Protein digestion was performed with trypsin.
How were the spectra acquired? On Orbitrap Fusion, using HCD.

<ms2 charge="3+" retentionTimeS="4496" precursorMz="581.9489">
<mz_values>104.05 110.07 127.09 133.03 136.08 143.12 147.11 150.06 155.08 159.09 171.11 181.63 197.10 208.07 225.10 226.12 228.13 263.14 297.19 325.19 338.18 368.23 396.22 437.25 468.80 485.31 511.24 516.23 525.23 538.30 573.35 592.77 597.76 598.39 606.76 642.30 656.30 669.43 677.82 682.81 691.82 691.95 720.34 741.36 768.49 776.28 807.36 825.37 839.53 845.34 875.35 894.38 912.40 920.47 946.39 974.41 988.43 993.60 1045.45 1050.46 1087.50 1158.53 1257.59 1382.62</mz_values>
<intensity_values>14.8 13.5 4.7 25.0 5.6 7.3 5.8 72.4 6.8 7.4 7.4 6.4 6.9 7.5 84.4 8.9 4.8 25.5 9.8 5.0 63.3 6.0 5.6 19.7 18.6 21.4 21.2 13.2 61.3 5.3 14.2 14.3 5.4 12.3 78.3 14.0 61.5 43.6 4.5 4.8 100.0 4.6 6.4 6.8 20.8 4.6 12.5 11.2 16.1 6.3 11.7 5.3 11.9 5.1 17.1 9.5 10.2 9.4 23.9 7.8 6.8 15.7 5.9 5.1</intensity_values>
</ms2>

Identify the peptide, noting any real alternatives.
SHIVTGDDSHYVAVIM 0.99

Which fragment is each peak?
  104.05 immonium M
  110.07 immonium H
  136.08 immonium Y
  143.12 internal VA-CO
  150.06 y1
  171.11 internal VA
  197.10 a2
  225.10 b2
  263.14 y2
  338.18 b3
  437.25 b4
  516.23 b10-H2O^2
  525.23 b10^2
  538.30 b5
  597.76 b11-H2O^2
  606.76 b11^2
  656.30 b12^2
  682.81 b13-H2O^2
  691.82 b13^2
  741.36 b14^2
  807.36 b8-H2O
  825.37 b8
  894.38 b9-H2O
  912.40 b9
  1382.62 b13

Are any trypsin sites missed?
No missed cleavages.

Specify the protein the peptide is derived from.
Magnesium-chelatase subunit ChlH, chloroplastic (CHLH, Q9FNB0), residues 331 to 346; number of other genes with the same peptide: 1.